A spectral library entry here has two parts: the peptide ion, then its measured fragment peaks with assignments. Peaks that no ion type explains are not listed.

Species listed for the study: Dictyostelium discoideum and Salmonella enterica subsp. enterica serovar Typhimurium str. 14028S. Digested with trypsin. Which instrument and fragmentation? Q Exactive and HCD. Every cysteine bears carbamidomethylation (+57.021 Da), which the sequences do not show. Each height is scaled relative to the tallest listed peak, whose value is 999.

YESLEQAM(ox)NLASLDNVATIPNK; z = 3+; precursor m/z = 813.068
129.10  210 (y1-H2O)
130.09  68 (y1-NH3)
136.08  400 (imm(Y))
147.11  203 (y1)
173.13  84 (internal SL-CO)
187.14  39 (internal TI-CO)
201.12  72 (internal SL)
212.10  180 (internal PN)
215.14  147 (internal TI)
243.13  67 (internal LE)
244.13  36 (y2-NH3)
258.11  47 (internal EQ)
261.16  72 (y2)
265.12  213 (a2)
293.11  189 (b2)
358.21  999 (y3)
362.13  46 (b3-H2O)
454.26  77 (y4-NH3)
471.29  39 (y4)
572.34  50 (y5)
643.37  278 (y6)
732.32  47 (b6-H2O)
750.32  49 (b6)
821.36  72 (b7)
856.48  50 (y8)
971.50  162 (y9)
1082.43  43 (b9)
1171.63  69 (y11)
1195.51  57 (b10)
1242.67  59 (y12)
How sure: 99%